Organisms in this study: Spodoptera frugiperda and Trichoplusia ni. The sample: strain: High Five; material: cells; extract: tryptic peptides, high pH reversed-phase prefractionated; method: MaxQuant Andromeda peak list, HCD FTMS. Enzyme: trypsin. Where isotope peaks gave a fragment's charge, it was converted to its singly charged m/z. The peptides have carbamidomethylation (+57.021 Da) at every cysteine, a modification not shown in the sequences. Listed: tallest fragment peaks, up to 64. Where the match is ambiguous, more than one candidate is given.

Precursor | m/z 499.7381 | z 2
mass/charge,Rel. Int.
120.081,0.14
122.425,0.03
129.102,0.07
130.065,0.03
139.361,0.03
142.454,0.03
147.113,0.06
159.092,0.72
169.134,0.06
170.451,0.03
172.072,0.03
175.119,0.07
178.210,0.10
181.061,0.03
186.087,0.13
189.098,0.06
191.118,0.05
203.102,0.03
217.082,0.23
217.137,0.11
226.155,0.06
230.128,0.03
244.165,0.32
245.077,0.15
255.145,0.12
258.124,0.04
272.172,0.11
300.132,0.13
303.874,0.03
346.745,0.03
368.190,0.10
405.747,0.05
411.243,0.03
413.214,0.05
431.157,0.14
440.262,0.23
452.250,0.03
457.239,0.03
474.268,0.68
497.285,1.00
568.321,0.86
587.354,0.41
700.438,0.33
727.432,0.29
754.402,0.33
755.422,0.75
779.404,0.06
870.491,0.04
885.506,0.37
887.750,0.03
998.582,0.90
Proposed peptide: DEWAGPAPR (prob. 0.99)
Mods: none | Formula: C44H63N13O14 | Monoisotopic mass: 997.4617 Da | Precursor error: -0.1 ppm | Intensity explained: 41% | Bond coverage: 6 of 8 | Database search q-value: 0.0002 | Protein: Reticulon-4-interacting protein 1, mitochondrial (LOC113498437, A0A7E5W0S6) | Protein positions: 117-125 | Protein's organism: Trichoplusia ni
Assignments: immonium W 159.092 | y1 175.119 | a2 217.082 | int(WA-CO) 230.128 | b2 245.077 | y2-NH3 255.145 | int(WA) 258.124 | y2 272.172 | b3 431.157 | y4 440.262 | y5 497.285 | y6 568.321 | y7 754.402